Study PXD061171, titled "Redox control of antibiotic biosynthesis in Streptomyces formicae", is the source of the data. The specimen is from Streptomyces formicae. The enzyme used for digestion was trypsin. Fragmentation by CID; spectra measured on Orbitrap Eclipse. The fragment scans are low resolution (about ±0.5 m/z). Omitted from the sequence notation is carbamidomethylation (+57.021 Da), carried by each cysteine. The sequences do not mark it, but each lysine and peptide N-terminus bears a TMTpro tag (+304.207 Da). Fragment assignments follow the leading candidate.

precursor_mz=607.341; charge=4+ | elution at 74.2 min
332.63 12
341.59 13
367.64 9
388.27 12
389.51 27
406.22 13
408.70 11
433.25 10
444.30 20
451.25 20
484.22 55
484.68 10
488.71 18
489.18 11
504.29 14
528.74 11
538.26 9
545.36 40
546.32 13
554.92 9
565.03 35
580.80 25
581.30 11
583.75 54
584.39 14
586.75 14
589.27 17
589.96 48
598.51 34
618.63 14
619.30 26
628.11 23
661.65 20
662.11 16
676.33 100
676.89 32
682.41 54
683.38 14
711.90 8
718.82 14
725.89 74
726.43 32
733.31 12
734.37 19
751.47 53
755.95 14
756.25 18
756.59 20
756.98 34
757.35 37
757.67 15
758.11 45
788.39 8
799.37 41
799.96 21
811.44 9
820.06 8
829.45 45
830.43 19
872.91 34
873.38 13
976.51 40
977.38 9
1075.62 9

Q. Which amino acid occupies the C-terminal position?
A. R (arginine).

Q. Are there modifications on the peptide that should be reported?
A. No, there is none to report.

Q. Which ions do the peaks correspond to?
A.
ion	m/z
b2	433.25
y4	444.30
y8^2	488.71
b3	504.29
y9^2	538.26
y5	545.36
y5 M+1	546.32
y12^3	565.03
b6^2	583.75
b4	619.30
b8^2	676.33
y6	682.41
y6 M+1	683.38
b9^2	725.89
b5	734.37
b16^3	751.47
b10^2	799.37
y7-H2O	811.44
y7	829.45
y7 M+1	830.43
b11^2	872.91
y8	976.51
y8 M+1	977.38
y9	1075.62

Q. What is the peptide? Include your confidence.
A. GAADDKGQVFFHTLGVR
Est. probability: 0.99

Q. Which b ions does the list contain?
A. b2, b3, b4, b5, b6, b8, b9, b10, b11 and b16.